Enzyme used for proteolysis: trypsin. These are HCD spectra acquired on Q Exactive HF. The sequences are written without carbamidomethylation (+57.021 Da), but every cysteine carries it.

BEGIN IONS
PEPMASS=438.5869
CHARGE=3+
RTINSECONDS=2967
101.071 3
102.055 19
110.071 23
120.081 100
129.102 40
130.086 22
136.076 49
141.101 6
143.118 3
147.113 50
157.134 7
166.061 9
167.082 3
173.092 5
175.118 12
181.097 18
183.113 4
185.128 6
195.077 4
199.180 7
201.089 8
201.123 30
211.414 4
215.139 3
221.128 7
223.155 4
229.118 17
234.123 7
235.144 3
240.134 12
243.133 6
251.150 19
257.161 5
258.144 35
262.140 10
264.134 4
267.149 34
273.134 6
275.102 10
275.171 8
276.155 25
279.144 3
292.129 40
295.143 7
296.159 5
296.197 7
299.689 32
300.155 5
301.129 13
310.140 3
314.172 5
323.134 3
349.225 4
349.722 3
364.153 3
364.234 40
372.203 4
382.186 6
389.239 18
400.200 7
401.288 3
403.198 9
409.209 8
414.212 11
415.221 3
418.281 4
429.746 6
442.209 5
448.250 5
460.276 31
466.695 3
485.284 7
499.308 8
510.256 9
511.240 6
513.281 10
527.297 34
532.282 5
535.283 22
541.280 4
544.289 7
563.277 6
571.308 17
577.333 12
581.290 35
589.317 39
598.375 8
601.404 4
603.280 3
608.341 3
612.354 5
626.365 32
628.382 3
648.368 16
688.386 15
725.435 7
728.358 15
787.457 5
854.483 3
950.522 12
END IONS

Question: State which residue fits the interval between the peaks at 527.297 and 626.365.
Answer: The spacing comes out at 99.068. That corresponds to valine (V), residue mass 99.068.

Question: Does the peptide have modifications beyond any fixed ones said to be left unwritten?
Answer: None.

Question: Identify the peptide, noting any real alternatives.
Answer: IIHYVVEALEK
Estimated confidence: 0.99

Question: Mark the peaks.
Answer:
102.055 E immonium
110.071 H immonium
129.102 y1-H2O
130.086 y1-NH3
136.076 Y immonium
147.113 y1
199.180 a2
258.144 y2-H2O
276.155 y2
296.159 int(EAL-H2O)
300.155 int(VEA)
314.172 int(EAL)
364.234 b3
389.239 y3
400.200 int(HYV)
414.212 int(IHY)
460.276 y4
513.281 int(IHYV)
527.297 b4
535.283 y9-H2O^2+
544.289 y9^2+
571.308 y5-H2O
589.317 y5
598.375 a5
626.365 b5
688.386 y6
725.435 b6
787.457 y7
854.483 b7
950.522 y8
Probable co-eluting peptide: FFATFDK/2 at m/z 438.22, with y2 262.140, b2 295.143, y3 409.209, y4 510.256, y5 581.290, y6 728.358